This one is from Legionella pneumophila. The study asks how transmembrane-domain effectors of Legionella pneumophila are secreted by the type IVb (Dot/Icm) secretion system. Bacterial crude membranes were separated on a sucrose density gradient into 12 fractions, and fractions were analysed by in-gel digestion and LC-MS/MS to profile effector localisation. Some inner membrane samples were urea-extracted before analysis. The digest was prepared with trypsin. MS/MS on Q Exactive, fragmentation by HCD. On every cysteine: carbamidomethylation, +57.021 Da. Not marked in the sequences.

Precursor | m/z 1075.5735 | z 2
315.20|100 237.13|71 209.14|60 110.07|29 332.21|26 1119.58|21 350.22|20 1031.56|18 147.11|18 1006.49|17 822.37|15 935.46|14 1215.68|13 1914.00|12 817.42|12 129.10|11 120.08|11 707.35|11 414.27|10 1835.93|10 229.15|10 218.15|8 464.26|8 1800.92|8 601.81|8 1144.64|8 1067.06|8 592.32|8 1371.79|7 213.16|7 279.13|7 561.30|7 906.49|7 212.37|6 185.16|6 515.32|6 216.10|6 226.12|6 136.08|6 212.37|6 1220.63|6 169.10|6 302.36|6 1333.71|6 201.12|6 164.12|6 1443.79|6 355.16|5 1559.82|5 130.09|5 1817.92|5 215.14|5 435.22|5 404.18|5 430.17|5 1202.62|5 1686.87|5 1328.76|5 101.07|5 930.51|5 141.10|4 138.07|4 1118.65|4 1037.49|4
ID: HVINGADDIAITLGNMTVPAK
Confidence: 99%
Modifications: none; Elemental formula: C93H156N26O30S; Calculated mass: 2149.1201 Da; Mass error: +5.7 ppm; Intensity explained: 83%; Specificity: one end was not made by the enzyme; Residues whose order the peaks leave open: H1-V2, G5-A6, G14-M16
Annotated peaks:
147.11  y1
218.15  y2
315.20  y3
414.27  y4
515.32  y5
817.42  y8
930.51  y9
1031.56  y10
1144.64  y11
1215.68  y12
1328.76  y13
1443.79  y14
1686.87  y17
1800.92  y18
1914.00  y19
237.13  b2
350.22  b3
464.26  b4
592.32  b6
707.35  b7
822.37  b8
935.46  b9
1006.49  b10
1119.58  b11
1220.63  b12
1333.71  b13
1835.93  b18
129.10  y1-H2O
130.09  y1-NH3
201.12  y2-NH3
332.21  b3-H2O
1202.62  b12-H2O
601.81  b12-H2O++
1817.92  b18-H2O
209.14  a2
1067.06  precursor-NH3++
141.10  PA-CO internal
169.10  PA internal
185.16  VI-CO internal
213.16  VI internal
215.14  IT internal
110.07  Imm-H